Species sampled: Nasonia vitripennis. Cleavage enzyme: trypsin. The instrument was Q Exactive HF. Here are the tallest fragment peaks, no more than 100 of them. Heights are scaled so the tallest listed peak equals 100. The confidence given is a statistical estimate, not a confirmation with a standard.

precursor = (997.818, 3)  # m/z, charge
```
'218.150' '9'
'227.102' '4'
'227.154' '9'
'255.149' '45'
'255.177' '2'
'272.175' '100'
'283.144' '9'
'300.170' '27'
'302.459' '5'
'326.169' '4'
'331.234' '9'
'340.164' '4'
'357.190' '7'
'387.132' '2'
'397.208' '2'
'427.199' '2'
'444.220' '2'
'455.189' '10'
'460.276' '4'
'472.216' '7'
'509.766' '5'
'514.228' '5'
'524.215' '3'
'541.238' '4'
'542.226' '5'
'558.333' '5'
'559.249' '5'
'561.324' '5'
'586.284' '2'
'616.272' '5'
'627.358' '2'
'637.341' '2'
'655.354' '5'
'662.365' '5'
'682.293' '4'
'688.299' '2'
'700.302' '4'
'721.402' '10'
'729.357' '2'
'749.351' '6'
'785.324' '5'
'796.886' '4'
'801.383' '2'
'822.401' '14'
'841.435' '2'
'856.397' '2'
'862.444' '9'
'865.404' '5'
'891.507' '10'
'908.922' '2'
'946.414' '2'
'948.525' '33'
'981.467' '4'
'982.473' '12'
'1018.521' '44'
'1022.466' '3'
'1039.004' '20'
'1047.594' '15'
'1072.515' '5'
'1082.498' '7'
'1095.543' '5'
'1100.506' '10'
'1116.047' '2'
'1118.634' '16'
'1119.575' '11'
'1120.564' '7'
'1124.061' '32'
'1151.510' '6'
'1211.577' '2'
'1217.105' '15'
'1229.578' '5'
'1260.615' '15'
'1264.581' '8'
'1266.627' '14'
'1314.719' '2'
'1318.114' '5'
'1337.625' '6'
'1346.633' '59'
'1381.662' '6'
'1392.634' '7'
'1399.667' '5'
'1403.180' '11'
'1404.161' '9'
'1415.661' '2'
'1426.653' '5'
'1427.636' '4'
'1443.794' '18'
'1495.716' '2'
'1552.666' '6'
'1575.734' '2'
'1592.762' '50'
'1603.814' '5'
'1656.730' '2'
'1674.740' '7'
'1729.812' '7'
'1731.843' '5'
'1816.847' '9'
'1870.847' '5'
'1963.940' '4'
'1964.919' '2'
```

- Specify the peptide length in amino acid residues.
  It has 26 residues.

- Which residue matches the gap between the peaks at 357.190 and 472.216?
  That is a gap of 115.026, so it matches aspartate (D) (residue mass 115.027).

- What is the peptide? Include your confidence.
  1) WLGDSWGILFSHPNDFTPVC(cam)TTELAK (confidence 99%)

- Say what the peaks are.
  218.150 y2, 272.175 a2, 300.170 b2, 331.234 y3, 357.190 b3, 444.220 a4, 460.276 y4, 472.216 b4, 509.766 y9²⁺, 541.238 b5-H2O, 559.249 b5, 561.324 y5, 662.365 y6, 688.299 int PVC(cam)TTE, 796.886 y14²⁺, 822.401 y7, 856.397 y15-H2O²⁺, 865.404 y15²⁺, 908.922 y16²⁺, 982.473 y17²⁺, 1018.521 y9, 1039.004 y18²⁺, 1095.543 y19²⁺, 1119.575 y10, 1124.061 y20²⁺, 1217.105 y21²⁺, 1260.615 y22²⁺, 1266.627 y11, 1318.114 y23²⁺, 1337.625 y24-H2O²⁺, 1346.633 y24²⁺, 1381.662 y12, 1399.667 b12, 1403.180 y25²⁺, 1495.716 y13, 1575.734 y14-NH3, 1592.762 y14, 1729.812 y15, 1816.847 y16, 1963.940 y17